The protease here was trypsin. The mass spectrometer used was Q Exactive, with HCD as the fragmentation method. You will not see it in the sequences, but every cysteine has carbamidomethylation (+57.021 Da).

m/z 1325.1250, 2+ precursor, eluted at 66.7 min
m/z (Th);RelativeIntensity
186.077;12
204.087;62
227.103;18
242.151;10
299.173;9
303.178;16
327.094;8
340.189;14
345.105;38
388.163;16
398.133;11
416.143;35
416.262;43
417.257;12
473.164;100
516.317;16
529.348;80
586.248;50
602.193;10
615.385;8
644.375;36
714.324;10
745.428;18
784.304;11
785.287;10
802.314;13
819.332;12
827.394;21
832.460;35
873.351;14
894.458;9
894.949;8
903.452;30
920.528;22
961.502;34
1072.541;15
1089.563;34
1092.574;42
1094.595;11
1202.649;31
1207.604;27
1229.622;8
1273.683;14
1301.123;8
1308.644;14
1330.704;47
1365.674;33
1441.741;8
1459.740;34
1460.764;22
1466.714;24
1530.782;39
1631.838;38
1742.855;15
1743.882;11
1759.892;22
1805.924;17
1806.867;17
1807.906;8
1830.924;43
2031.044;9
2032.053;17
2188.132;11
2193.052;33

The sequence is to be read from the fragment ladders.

The neutral mass of the precursor (m/z 1325.1250, 2+) is 2648.235 Da.

The y ladder begins at 19.018 (water plus a proton) and is read from the C-terminus:
y2 303.178: +284.160 = a mass that would fit Q + R
y3 416.262: +113.084 = L/I
y4 529.348: +113.086 = L/I
y5 644.375: +115.027 = a gap consistent with D
y6 745.428: +101.053 = T
y7 832.460: +87.032 = S
y8 961.502: +129.042 = E
y9 1089.563: +128.061 = Q
y10 1202.649: +113.086 = L/I
y11 1273.683: +71.034 = A
y12 1330.704: +57.021 = G
y13 1459.740: +129.036 = E
y14 1530.782: +71.042 = A
y15 1631.838: +101.056 = T
y16 1759.892: +128.054 = Q
y17 1830.924: +71.032 = A
y19 2031.044: +200.120 = a mass that would fit L/I + S, or T + V
MH+ exceeds the last y ion by 618.20, corresponding to unidentified residues

So far the sequence reads {618.20}{200.120}AQTAEGALQEST{115.027}LL{284.160}, with masses in place of the unread parts. Any L could be I.

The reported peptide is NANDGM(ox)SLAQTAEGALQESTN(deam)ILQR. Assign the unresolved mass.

NANDGM(ox) accounts for the 618.20 gap (calc. 618.207).
SL accounts for the 200.120 gap (calc. 200.116).
N(deam) accounts for the 115.027 gap (calc. 115.027).
QR accounts for the 284.160 gap (calc. 284.160).
Peptide mass: 2648.235 Da (calculated).

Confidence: 99%
Labelled peaks: 242.151 is int(LQ) | 303.178 is y2 | 398.133 is b4-NH3 | 416.262 is y3 | 529.348 is y4 | 602.193 is b6-NH3 | 644.375 is y5 | 745.428 is y6 | 802.314 is b8-NH3 | 819.332 is b8 | 832.460 is y7 | 873.351 is b9-NH3 | 961.502 is y8 | 1072.541 is y9-NH3 | 1089.563 is y9 | 1202.649 is y10 | 1273.683 is y11 | 1330.704 is y12 | 1441.741 is y13-H2O | 1459.740 is y13 | 1530.782 is y14 | 1631.838 is y15 | 1742.855 is y16-NH3 | 1759.892 is y16 | 1830.924 is y17 | 2031.044 is y19 | 2032.053 is y19 M+1